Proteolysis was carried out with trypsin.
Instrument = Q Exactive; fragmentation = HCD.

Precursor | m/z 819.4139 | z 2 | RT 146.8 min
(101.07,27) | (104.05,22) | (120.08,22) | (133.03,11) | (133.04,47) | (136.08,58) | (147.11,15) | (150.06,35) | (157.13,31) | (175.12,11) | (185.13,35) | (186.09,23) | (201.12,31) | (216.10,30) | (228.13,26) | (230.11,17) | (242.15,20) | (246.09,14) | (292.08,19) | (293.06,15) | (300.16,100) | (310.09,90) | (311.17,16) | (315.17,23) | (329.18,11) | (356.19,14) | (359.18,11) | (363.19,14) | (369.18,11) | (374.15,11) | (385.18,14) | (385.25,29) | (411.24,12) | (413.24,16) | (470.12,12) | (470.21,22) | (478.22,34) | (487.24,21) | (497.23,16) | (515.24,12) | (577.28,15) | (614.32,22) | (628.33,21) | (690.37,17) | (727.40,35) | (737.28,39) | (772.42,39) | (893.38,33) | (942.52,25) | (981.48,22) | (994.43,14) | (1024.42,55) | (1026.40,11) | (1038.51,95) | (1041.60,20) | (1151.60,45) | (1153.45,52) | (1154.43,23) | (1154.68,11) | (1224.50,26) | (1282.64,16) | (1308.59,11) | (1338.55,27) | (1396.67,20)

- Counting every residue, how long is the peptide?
  Residues: 15.

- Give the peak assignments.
  147.11 y1 +K | 363.19 y3 +SE | 478.22 y4 +D | 577.28 y5 +V | 690.37 y6 +L | 981.48 y8 +YQ | 1038.51 y9 +G | 1151.60 y10 +L | 1282.64 y11 +M | 1396.67 y12 +N | 242.15 b3 +GAI | 356.19 b4 +N | 487.24 b5 +M | 470.21 b5-NH3 | 101.07 a2 | 359.18 INM internal | 104.05 Imm-M | 136.08 Imm-Y

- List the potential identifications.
  GAINMLGYQLVDSEK - 99%

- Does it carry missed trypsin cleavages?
  Zero missed sites.